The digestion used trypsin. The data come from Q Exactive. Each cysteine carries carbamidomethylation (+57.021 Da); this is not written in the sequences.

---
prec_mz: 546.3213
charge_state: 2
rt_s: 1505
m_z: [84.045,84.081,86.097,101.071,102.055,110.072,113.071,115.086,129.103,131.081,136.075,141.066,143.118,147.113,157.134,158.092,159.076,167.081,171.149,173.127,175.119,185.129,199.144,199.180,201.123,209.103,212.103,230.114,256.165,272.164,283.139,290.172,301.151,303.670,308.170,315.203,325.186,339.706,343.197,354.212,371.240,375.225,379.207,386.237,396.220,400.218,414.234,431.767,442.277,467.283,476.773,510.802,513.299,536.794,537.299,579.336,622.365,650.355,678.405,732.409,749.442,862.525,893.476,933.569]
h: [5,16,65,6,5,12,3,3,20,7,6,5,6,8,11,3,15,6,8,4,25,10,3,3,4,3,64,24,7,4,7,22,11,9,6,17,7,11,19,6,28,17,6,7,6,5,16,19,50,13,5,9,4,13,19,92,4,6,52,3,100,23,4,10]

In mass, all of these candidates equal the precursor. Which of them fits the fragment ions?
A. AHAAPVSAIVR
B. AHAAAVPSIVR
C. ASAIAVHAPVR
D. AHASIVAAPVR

Answer: C

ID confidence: very high
Ions assigned:
- 86.097: immonium L/I
- 110.072: immonium H
- 131.081: a2
- 141.066: b2-H2O
- 157.134: int. AI-CO
- 158.092: y1-NH3
- 159.076: b2
- 175.119: y1
- 185.129: int. AI
- 209.103: int. HA
- 212.103: b3-H2O
- 230.114: b3
- 256.165: int. AIA
- 290.172: y5++
- 308.170: int. AVH
- 315.203: a4
- 325.186: b4-H2O
- 339.706: y6++
- 343.197: b4
- 354.212: y3-NH3
- 371.240: y3
- 375.225: y7++
- 379.207: int. AVHA
- 386.237: a5
- 396.220: b5-H2O
- 414.234: b5
- 431.767: y8++
- 442.277: y4
- 467.283: y9++
- 510.802: y10++
- 513.299: b6
- 579.336: y5
- 678.405: y6
- 732.409: y7-NH3
- 749.442: y7
- 862.525: y8
- 933.569: y9